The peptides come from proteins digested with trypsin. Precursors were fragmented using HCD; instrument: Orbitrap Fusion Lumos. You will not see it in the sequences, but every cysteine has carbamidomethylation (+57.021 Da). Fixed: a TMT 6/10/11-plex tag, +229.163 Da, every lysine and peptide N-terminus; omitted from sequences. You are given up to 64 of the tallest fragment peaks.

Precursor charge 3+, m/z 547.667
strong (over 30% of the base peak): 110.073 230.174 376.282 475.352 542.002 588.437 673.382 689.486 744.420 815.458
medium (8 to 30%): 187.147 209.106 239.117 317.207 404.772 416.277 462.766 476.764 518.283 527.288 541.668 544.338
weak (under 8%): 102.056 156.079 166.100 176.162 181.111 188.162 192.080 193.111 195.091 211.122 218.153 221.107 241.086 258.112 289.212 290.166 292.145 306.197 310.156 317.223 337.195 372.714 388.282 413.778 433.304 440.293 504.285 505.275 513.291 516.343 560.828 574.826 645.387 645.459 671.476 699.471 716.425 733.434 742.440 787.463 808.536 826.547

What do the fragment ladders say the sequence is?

The 3+ precursor at m/z 547.667 corresponds to a neutral mass of 1639.979 Da.

y ladder, starting at 19.018 for water plus a proton, read from the C-terminus:
y1 376.282: +357.264 = K(+229.16)
y2 475.352: +99.070 = V
y3 588.437: +113.085 = L/I
y4 689.486: +101.049 = T
y5 826.547: +137.061 = H
Remaining mass between the last y ion and MH+: 814.44 = an unread stretch

Reading the b ions from the N-terminus, with a proton (1.007) as the start:
b1 317.207: +316.200 = S with the terminal +229.16
b2 416.277: +99.070 = V
b3 544.338: +128.061 = Q
b4 673.382: +129.044 = E
b5 744.420: +71.038 = A
b6 815.458: +71.038 = A

For the matched peptide, SVQEAAHTIVK, the calculated mass is 1639.966 Da. The mass differences alone cannot distinguish L from I.

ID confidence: 99%
Fragment annotation:
mz,ion
376.282,y1
475.352,y2
588.437,y3
689.486,y4
826.547,y5
413.778,y5^2+
317.207,b1
416.277,b2
544.338,b3
673.382,b4
744.420,b5
815.458,b6
476.764,b7^2+
527.288,b8^2+
671.476,y4-18
808.536,y5-18
404.772,y5-18^2+
440.293,y6-18^2+
518.283,b8-18^2+
574.826,b9-18^2+
289.212,a1
388.282,a2
516.343,a3
645.387,a4
716.425,a5
787.463,a6
541.668,prec-18^3+
181.111,internal AH-28
209.106,internal AH
211.122,internal HT-28
221.107,internal HT-18
239.117,internal HT
258.112,internal QE
292.145,internal AHT-18
310.156,internal AHT
102.056,imm. E
110.073,imm. H
230.174,cleaved tag